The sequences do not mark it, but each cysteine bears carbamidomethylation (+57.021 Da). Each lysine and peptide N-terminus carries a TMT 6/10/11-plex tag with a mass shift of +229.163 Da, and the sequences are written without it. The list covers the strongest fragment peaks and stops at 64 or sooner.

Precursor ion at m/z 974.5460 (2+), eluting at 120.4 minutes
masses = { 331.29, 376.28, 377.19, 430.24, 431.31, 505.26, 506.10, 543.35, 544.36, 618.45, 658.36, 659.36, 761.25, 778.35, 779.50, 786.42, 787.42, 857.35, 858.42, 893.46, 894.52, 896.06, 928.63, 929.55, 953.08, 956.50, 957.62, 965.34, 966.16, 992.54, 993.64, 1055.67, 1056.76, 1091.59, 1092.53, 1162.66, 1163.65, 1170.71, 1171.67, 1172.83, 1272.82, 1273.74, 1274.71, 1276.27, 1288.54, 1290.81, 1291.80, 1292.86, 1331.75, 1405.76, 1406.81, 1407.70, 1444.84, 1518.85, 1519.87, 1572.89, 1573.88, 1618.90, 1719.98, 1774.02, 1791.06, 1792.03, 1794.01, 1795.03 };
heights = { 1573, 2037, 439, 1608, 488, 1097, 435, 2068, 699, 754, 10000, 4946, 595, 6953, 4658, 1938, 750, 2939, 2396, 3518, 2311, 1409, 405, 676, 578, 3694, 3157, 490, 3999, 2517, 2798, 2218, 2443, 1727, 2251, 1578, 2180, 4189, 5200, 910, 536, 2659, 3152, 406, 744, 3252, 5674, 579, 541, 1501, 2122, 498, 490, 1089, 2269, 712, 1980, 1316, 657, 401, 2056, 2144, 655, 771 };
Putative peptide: TVLDQAVVDCLEK
Confidence: 99%
Mods: only the fixed ones | Precursor mass error: +1.1 ppm | Intensity explained: 54% | Bonds covered: 12 of 12 | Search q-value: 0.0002
Ions assigned: 376.28 [y1], 505.26 [y2], 618.45 [y3], 778.35 [y4], 893.46 [y5], 992.54 [y6], 1091.59 [y7], 1162.66 [y8], 1290.81 [y9], 1405.76 [y10], 1518.85 [y11], 331.29 [b1], 430.24 [b2], 543.35 [b3], 658.36 [b4], 786.42 [b5], 857.35 [b6], 956.50 [b7], 1055.67 [b8], 1170.71 [b9], 1572.89 [b12], 1272.82 [y9-H2O], 1273.74 [y9-NH3], 928.63 [a7], 377.19 [y1 13C], 431.31 [b2 13C], 506.10 [y2 13C], 544.36 [b3 13C], 659.36 [b4 13C], 787.42 [b5 13C], 894.52 [y5 13C]

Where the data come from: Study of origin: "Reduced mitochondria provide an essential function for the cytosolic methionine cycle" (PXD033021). The specimen is from Paratrimastix pyriformis. Recorded for this sample: material: cells; tmt channels: differential centrifugation subcellular fractions (LOPIT). Protein digestion was performed with trypsin. The instrument was Orbitrap Fusion, and the fragmentation method was CID. MS2 resolution: low (0.5 m/z tolerance).